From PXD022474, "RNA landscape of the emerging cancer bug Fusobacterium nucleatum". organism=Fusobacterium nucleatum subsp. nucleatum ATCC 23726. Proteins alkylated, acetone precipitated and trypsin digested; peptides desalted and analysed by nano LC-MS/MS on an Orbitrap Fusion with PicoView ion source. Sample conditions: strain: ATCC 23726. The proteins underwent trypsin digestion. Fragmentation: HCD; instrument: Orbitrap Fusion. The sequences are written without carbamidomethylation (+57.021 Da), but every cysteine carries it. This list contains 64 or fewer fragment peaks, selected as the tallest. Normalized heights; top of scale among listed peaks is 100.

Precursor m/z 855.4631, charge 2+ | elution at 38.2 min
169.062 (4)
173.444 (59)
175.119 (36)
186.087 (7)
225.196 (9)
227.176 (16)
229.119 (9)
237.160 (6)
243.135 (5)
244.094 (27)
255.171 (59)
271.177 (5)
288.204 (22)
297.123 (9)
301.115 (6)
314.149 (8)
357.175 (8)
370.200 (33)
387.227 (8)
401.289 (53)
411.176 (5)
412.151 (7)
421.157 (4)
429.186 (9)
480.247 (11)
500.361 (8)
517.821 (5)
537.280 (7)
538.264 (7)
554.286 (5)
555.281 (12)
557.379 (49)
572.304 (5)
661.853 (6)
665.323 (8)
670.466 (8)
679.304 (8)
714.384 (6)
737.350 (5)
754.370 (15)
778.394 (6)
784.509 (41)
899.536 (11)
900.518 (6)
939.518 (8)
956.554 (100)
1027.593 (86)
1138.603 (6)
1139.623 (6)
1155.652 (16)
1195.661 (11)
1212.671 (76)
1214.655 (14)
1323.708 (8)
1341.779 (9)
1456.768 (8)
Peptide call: (fo)-LLDQGQAGDNIGVLLR, low, 60% or something unlisted, low, 40%
Peak identities: y(9) = 956.55, y(10) = 1027.59, y(12) = 1212.67, b(2) = 255.17, y(3) = 401.29, y(5) = 557.38, y(7) = 784.51, y(1) = 175.12, b(3) = 370.20, internal-DQ = 244.09, y(2) = 288.20, y(11) = 1155.65, a(2) = 227.18, b(7) = 754.37, b(5) = 555.28, b(4)-H2O = 480.25, y(12)-NH3 = 1195.66, y(8) = 899.54, internal-LD = 229.12, y(13)-NH3 = 1323.71, y(4) = 500.36, b(6)-H2O = 665.32, y(6) = 670.47, internal-QGQ = 314.15, y(9)-NH3 = 939.52, internal-QG = 186.09, internal-DQG = 301.12, b(2)-H2O = 237.16, b(7)-NH3 = 737.35, y(2)-NH3 = 271.18